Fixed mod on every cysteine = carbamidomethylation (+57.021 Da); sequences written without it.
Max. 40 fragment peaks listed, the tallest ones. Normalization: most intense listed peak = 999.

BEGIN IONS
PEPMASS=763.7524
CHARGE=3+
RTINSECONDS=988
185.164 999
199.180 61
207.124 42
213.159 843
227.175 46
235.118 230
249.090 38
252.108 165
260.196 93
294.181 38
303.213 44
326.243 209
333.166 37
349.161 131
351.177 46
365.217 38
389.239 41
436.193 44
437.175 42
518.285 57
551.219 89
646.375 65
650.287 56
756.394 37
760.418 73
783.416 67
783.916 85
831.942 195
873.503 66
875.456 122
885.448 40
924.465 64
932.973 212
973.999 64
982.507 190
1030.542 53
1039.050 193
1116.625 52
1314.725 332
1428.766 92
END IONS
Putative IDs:
1. VIIVN[+0.9840]SPHNPTGSVLNKEELK 99%
Mods: deamidation on N5
Calculated monoisotopic mass: 2288.2376 Da
Error: -1.0 ppm
Matched intensity: 91%
Cleavages seen: 15 of 20
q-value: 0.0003
Neutral mass: 2288.235 Da
Matched peaks: 185.16 = a2, 199.18 = int(II-CO), 207.12 = int(PH-CO), 213.16 = b2, 227.18 = int(II), 235.12 = int(PH), 252.11 = int(HN), 260.20 = y2, 326.24 = b3, 349.16 = int(PHN), 389.24 = y3, 436.19 = int(SPHN), 437.18 = int(N[+0.9840]SPH), 518.29 = y4, 646.38 = y5, 760.42 = y6, 783.42 = y14 2+, 783.92 = y14 2+ isotope, 831.94 = y15 2+, 873.50 = y7, 875.46 = y16 2+, 924.47 = y17-NH3 2+, 932.97 = y17 2+, 974.00 = y18-NH3 2+, 982.51 = y18 2+, 1030.54 = y19-NH3 2+, 1039.05 = y19 2+, 1116.63 = y10, 1314.73 = y12, 1428.77 = y13

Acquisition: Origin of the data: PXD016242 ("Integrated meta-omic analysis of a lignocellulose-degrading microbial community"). Recorded for this sample: organism: SEM1b microbial consortium (Ruminiclostridium thermocellum, Coprothermobacter proteolyticus, Methanothermobacter thermautotrophicus and others); material: cells from culture; medium: spruce cellulose medium; time: 18 h. Proteolytic enzyme: trypsin. Peptides were fragmented with HCD and the spectra were recorded on Q Exactive.